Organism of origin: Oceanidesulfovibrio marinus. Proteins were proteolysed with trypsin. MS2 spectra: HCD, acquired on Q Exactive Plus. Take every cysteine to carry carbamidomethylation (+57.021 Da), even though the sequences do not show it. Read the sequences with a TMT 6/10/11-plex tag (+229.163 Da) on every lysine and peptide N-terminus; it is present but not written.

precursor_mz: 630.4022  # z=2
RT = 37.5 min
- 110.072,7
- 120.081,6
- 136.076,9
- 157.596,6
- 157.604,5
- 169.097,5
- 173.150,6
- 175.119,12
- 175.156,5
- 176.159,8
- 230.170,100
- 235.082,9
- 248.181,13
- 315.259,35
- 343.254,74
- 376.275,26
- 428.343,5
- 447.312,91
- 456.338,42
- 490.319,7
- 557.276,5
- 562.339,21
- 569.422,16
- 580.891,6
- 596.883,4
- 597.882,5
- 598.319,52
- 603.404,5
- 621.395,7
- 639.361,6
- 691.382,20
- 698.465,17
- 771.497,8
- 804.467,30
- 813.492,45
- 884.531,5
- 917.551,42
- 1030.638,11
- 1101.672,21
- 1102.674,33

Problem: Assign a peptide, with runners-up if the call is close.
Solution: IILEDAK, firm, 99%

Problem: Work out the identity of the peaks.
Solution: y1 at 376.275; y2 at 447.312; y3 at 562.339; y4 at 691.382; y5 at 804.467; y6 at 917.551; b1 at 343.254; b2 at 456.338; b3 at 569.422; b4 at 698.465; b5 at 813.492; b6 at 884.531; a1 at 315.259; a2 at 428.343; prec-H2O²⁺ at 621.395; whole tag at 230.170

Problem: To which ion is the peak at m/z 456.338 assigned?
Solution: What appears at m/z 456.338 is b2, namely the first 2 residues (II), charge 1+.

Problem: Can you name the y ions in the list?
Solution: y1, y2, y3, y4, y5 and y6.

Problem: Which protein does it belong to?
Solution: 3-methyl-2-oxobutanoate hydroxymethyltransferase (panB, A0A6P1Z9Z6), residues 164 to 170.